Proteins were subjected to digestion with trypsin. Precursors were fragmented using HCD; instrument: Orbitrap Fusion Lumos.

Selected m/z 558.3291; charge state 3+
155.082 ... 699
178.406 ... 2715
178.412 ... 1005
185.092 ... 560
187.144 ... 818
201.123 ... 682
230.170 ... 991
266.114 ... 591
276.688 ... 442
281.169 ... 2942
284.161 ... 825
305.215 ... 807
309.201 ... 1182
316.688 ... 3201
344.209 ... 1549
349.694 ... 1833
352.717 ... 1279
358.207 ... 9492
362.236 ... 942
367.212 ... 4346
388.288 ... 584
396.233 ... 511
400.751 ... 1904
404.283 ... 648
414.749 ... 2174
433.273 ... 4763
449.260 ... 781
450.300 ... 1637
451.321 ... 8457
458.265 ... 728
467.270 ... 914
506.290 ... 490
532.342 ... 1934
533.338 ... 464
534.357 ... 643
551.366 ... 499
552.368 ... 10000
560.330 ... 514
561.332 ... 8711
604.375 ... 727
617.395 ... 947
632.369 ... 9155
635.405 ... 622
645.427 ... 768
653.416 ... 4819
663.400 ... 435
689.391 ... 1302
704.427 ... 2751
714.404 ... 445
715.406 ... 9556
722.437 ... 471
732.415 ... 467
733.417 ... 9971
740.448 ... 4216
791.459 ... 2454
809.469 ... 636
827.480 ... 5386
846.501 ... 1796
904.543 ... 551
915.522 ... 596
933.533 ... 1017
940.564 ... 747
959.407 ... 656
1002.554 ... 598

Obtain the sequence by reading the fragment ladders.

The precursor's neutral mass is 1671.965 Da, given m/z 558.3291 and charge 3+.

y ions in order from the C-terminus, measured from water plus a proton (19.018):
y1 451.321: +432.303 = K(+304.21)
y2 552.368: +101.047 = T
y3 653.416: +101.048 = T
y4 740.448: +87.032 = S
y5 827.480: +87.032 = S
y6 940.564: +113.084 = L/I
Gap between the last y ion and the whole peptide (MH+): 732.41 = unidentified residues

b series read N-terminus first; origin at a proton (1.007):
b1 362.236: +361.229 = G with the terminal +304.21
b2 433.273: +71.037 = A
b3 561.332: +128.059 = Q
b4 632.369: +71.037 = A
b5 733.417: +101.048 = T
b6 846.501: +113.084 = L/I
b7 933.533: +87.032 = S

The match is [TMTpro]-GAQATLSSTTK[TMTpro] (calculated mass 1671.965 Da). The steps do not tell L from I, so the letters chosen there are not shown by the ladders.

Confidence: secure, 99%
Peak labels: int(LS) = 201.123, y2++ = 276.688, whole tag = 305.215, b1 = 362.236, b2 = 433.273, y1 = 451.321, a3 = 533.338, y2-H2O = 534.357, y2 = 552.368, b3 = 561.332, a4 = 604.375, b4 = 632.369, y3-H2O = 635.405, y3 = 653.416, b5-H2O = 715.406, y4-H2O = 722.437, b5 = 733.417, y4 = 740.448, y5-H2O = 809.469, y5 = 827.480, b6 = 846.501, b7-H2O = 915.522, b7 = 933.533, y6 = 940.564, b8-H2O = 1002.554